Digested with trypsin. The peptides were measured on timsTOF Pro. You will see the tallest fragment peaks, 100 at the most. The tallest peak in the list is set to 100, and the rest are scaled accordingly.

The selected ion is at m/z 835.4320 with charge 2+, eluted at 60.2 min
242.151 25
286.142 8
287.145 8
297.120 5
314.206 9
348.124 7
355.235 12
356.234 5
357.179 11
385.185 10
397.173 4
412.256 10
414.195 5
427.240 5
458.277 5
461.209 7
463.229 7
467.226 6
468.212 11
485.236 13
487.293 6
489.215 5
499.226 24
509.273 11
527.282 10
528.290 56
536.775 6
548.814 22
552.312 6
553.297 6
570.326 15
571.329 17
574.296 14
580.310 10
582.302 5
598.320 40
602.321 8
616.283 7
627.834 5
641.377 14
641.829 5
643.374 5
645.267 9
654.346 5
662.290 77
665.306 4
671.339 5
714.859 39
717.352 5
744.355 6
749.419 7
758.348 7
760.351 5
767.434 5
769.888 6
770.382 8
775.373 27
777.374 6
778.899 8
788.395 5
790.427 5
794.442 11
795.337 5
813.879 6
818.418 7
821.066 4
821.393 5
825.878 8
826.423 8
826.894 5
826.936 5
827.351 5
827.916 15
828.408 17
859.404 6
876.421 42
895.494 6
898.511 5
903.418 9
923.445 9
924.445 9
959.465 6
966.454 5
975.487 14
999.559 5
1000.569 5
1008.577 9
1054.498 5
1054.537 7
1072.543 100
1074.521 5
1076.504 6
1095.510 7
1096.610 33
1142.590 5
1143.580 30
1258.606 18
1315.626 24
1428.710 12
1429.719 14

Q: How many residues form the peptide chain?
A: Residue count: 15.

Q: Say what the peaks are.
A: 385.185 (y3) | 499.226 (y4) | 662.290 (y5) | 775.373 (y6) | 876.421 (y7) | 975.487 (y8) | 1072.543 (y9) | 536.775 (y9++) | 1143.580 (y10) | 1258.606 (y11) | 1315.626 (y12) | 1428.710 (y13) | 714.859 (y13++) | 242.151 (b2) | 355.235 (b3) | 412.256 (b4) | 527.282 (b5) | 598.320 (b6) | 794.442 (b8) | 895.494 (b9) | 1008.577 (b10) | 645.267 (y5-NH3) | 758.348 (y6-NH3) | 1054.537 (y9-H2O) | 769.888 (y14-H2O++) | 770.382 (y14-NH3++) | 509.273 (b5-H2O) | 580.310 (b6-H2O) | 570.326 (a6) | 826.423 (prec-H2O++) | 286.142 (int IGD) | 314.206 (int VTI) | 357.179 (int IGDA) | 1429.719 (y13 M+1)

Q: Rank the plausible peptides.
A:
  LQIGDAPVTIYNTQH | 0.99

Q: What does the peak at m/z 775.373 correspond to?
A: Ion y6 is the peak at m/z 775.373: the last 6 residues (IYNTQH), charge 1+.

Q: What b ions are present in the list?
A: b2, b3, b4, b5, b6, b8, b9 and b10.

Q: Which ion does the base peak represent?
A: m/z 1072.543 is assigned as y9, that is, the last 9 residues (PVTIYNTQH), charge 1+.